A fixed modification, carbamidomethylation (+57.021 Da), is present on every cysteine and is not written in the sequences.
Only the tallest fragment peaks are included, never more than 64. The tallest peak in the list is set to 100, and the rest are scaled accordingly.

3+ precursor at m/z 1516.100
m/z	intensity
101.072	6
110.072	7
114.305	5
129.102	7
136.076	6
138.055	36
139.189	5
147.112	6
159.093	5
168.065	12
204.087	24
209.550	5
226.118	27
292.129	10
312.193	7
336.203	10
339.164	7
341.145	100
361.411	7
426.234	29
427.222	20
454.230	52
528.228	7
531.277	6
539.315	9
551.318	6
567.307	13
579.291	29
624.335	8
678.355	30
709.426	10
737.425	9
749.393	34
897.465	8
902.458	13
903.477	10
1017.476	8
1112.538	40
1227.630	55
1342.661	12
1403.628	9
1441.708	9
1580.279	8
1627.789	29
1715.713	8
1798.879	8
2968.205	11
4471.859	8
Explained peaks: [(147.112, "y1+"), (551.318, "y4+"), (902.458, "y7+"), (1017.476, "y8+"), (1227.630, "y10+"), (1342.661, "y11+"), (1441.708, "y12+"), (1627.789, "y13+"), (336.203, "b3+"), (579.291, "b5+"), (678.355, "b6+"), (749.393, "b7+"), (1112.538, "b10+"), (129.102, "y1-H2O+"), (312.193, "internal-PTL"), (341.145, "internal-PQD"), (454.230, "internal-PQDI"), (624.335, "internal-PQDILG"), (101.072, "imm(Q)"), (110.072, "imm(H)"), (136.076, "imm(Y)"), (159.093, "imm(W)")]
Hits:
- VVHQDVAFTDPTLDSTEINVPQDILGIWVDPIDSTYQYIK picked at isotope +1 (confidence 0.90)
PTMs: none
Elemental formula: C207H314N48O67
Calculated mass: 4544.2639 Da
Explained intensity: 61%
Species: Homo sapiens
Observed mass: 4545.278 Da (M+1 peak)

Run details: Sample: Homo sapiens. Conditions of this sample: material: ejaculated spermatozoa. For digestion, trypsin was used. Precursors were fragmented using HCD.